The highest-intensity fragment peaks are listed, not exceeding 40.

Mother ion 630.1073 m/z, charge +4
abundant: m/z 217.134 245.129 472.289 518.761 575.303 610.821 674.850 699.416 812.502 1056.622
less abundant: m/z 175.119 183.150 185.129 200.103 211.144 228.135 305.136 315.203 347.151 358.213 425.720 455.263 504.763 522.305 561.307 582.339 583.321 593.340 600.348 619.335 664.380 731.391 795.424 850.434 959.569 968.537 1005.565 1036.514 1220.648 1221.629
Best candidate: HGRWAIEWLAQLPFLVQPTVR - confident, 99%
Modified residues: none
Calculated mass: 2516.3805 Da
Precursor error: +7.8 ppm
Explained intensity: 81%
Protein match: Putative Universal stress protein UspA (NITMOv2_3819, A0A0K2GH77)
Species: Nitrospira moscoviensis
Observed mass: 2516.400 Da
Interpreted peaks:
y4 472.289
b8 2+ 518.761
y6 699.416
y9 1056.622
b11 2+ 674.850
b9 2+ 575.303
y7 812.502
int PF-CO 217.134
int PF 245.129
b10 2+ 610.821
y5 600.348
y1 175.119
b7 850.434
y3-NH3 358.213
y8 959.569
b7 2+ 425.720
int LP-CO 183.150
y5-NH3 583.321
b8 1036.514
y4-NH3 455.263
b12 2+ 731.391
int LP 211.144
y4-NH3 2+ 228.135
y5-H2O 582.339
int AQ 200.103
int AI 185.129

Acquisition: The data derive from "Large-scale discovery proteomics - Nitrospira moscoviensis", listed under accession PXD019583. Biological source: Nitrospira moscoviensis. The sample: strain: M-1; genome: NZ_CP011801.1; material: cells; medium: NOB mineral salts medium with nitrite; setting: membrane bioreactor, steady state; extract: membrane protein fraction (DDM solubilised). Digestion enzyme: trypsin. The instrument in this experiment was Q Exactive.